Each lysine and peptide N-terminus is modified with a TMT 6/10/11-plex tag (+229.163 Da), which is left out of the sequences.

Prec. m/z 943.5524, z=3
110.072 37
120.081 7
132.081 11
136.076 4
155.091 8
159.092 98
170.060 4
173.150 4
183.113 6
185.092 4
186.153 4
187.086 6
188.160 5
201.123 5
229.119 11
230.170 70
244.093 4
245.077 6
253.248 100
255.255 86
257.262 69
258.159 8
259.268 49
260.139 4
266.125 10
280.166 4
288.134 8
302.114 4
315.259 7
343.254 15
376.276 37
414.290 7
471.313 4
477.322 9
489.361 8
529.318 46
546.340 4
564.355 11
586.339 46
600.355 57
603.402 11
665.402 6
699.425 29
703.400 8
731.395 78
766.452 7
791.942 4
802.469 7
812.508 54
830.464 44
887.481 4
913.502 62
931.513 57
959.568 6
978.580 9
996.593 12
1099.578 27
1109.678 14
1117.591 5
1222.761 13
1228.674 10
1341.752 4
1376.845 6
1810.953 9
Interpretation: LQDILPSIIHQLGPDNLENLK
Probability: 0.99
PTMs: only the fixed ones | Precursor error: +5.0 ppm | Intensity explained: 28% | Cleavages seen: 14 of 20 | Order not shown by the fragments: P6-S7, H10-Q11, G13-D15, N16-E18
Marked peaks: {"230.170": "intact tag", "812.508": "b5", "586.339": "b3", "376.276": "y1", "110.072": "H immonium", "699.425": "b4", "343.254": "b1", "1109.678": "b8", "1222.761": "b9", "996.593": "b7", "603.402": "y3", "1228.674": "y9", "978.580": "b7-H2O", "489.361": "y2", "315.259": "a1", "959.568": "y6", "1341.752": "y10", "471.313": "b2"}
Further peaks fit a co-eluting peptide: LADAMVTWVEAWDEINNNKSEETTSTK, 4+, precursor 943.24. Ions: b2 414.290, y2 477.322, b3 529.318, y3 564.355, b4 600.355, y4 665.402, b5 731.395, y5 766.452, b6 830.464, b7 931.513, b8 1117.591, y12 1810.953

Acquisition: The material is from Lathyrus oleraceus subsp. oleraceus. Conditions of this sample: material: seed protein isolate. The digesting enzyme was trypsin. Analysis was carried out on Q Exactive.